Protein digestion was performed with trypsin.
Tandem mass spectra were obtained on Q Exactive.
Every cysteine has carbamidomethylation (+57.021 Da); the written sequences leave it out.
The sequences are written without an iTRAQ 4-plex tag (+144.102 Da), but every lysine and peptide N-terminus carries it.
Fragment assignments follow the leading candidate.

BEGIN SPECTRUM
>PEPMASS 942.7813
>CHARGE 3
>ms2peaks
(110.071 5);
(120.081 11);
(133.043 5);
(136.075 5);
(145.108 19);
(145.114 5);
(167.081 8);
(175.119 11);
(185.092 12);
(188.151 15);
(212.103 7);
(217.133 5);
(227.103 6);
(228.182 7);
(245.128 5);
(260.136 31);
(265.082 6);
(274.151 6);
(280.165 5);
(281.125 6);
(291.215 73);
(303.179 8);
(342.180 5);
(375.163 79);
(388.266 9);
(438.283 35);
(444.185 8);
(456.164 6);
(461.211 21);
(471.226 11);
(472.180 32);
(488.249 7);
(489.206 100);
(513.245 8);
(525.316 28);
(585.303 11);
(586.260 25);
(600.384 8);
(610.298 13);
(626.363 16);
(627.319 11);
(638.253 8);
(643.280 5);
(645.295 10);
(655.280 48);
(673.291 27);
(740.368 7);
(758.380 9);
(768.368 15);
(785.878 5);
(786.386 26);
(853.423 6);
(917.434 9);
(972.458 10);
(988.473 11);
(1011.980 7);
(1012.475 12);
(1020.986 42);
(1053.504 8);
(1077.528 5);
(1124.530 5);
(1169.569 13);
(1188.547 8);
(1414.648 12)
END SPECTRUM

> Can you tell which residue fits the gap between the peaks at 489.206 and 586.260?
The observed gap, 97.054, agrees with the residue mass of proline (P), 97.053.

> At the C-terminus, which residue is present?
Residue: lysine (K).

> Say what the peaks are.
* 291.215 = y_1
* 438.283 = y_2
* 525.316 = y_3
* 626.363 = y_4
* 917.434 = y_6
* 988.473 = y_7
* 1188.547 = y_9
* 1414.648 = y_11
* 785.878 = y_12^2
* 972.458 = y_15^2
* 1077.528 = y_17^2
* 1169.569 = y_19^2
* 260.136 = b_1
* 375.163 = b_2
* 489.206 = b_3
* 586.260 = b_4
* 673.291 = b_5
* 1020.986 = b_17^2
* 472.180 = b_3-17
* 655.280 = b_5-18
* 768.368 = b_6-18
* 1011.980 = b_17-18^2
* 461.211 = a_3
* 645.295 = a_5
* 167.081 = internal PS-18
* 185.092 = internal PS
* 212.103 = internal NP
* 217.133 = internal PF-28
* 227.103 = internal PE
* 245.128 = internal PF
* 342.180 = internal PPF
* 471.226 = internal PPFE
* 120.081 = immonium F
* 133.043 = immonium C(cam)
* 145.108 = intact tag
* 1012.475 = b_17-18^2+i

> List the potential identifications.
DDNPSLPPFERPEAEAMCTSFK
Probability: 99%